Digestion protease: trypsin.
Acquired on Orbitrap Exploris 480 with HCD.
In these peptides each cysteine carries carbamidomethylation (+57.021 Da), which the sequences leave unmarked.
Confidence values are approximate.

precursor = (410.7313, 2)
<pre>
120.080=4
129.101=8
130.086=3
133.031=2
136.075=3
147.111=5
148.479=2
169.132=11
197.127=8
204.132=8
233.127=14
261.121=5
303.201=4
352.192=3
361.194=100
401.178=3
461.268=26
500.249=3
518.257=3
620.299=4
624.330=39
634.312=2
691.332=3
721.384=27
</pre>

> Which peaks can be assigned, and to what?
y1-18 (129.101), y1-17 (130.086), Y immonium (136.075), y1 (147.111), a2 (169.132), b2 (197.127), y2 (204.132), internal-PY-28 (233.127), internal-PY (261.121), y3 (303.201), y7-18^2 (352.192), y7^2 (361.194), y5 (461.268), b5-18 (500.249), b5 (518.257), y6 (624.330), y7 (721.384)

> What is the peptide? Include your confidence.
VPYGTVGK
Certainty: very high

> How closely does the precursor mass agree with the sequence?
Calculation gives m/z 410.7318, hence an error of -1.2 ppm.